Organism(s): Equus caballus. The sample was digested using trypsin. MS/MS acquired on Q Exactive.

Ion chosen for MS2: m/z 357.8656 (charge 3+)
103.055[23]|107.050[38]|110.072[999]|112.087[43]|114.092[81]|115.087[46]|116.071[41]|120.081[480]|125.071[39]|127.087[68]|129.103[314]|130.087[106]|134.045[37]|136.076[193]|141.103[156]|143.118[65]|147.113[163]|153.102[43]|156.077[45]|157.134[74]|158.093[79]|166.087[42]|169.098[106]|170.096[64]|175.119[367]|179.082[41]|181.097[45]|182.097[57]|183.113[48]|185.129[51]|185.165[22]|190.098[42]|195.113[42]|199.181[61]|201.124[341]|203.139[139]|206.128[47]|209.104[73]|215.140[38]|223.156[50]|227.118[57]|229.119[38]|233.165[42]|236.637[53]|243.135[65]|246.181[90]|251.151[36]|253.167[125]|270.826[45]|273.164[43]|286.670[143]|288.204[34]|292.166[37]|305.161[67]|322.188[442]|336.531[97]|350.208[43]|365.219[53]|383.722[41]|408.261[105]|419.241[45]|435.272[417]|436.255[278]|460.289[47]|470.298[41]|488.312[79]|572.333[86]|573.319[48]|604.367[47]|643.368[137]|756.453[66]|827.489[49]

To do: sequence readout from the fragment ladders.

The precursor, m/z 357.8656 with charge state 3+, has neutral mass 1070.575 Da.

y series | from C-terminus | start H2O + H+ (19.018):
y1 175.119: +156.101 = R
y2 322.188: +147.069 = F
y3 435.272: +113.084 = L/I
y4 572.333: +137.061 = H
y5 643.368: +71.035 = A
y6 756.453: +113.085 = L/I
y7 827.489: +71.036 = A
The last y ion falls 244.09 short of MH+, which corresponds to a gap that fits M(+15.99) + P (order open)

Reading, N- to C-terminus: [gap 244.09]ALAHLFR (unresolved stretches are given as masses). Read L as L or I.

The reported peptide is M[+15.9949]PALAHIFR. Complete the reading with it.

244.09: M[+15.9949]P, 244.088 by calculation
The whole peptide comes to 1070.570 Da, against 1070.575 measured.

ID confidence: very high
Fragment ions: 110.072 = imm. H, 120.081 = imm. F, 322.188 = y2, 435.272 = y3, 175.119 = y1, 436.255 = b5-CH4SO, 141.103 = internal-PA-CO, 286.670 = y4^2+, 643.368 = y5, 169.098 = internal-PA, 336.531 = p-CH4SO^3+, 572.333 = y4, 158.093 = y1-NH3, 157.134 = internal-AL-CO, 209.104 = internal-AH, 305.161 = y2-NH3, 756.453 = y6, 365.219 = b4-CH4SO, 185.129 = internal-AL, 223.156 = internal-HI-CO, 827.489 = y7, 573.319 = b6-CH4SO, 181.097 = b2-CH4SO, 112.087 = imm. R-NH3, 251.151 = internal-HI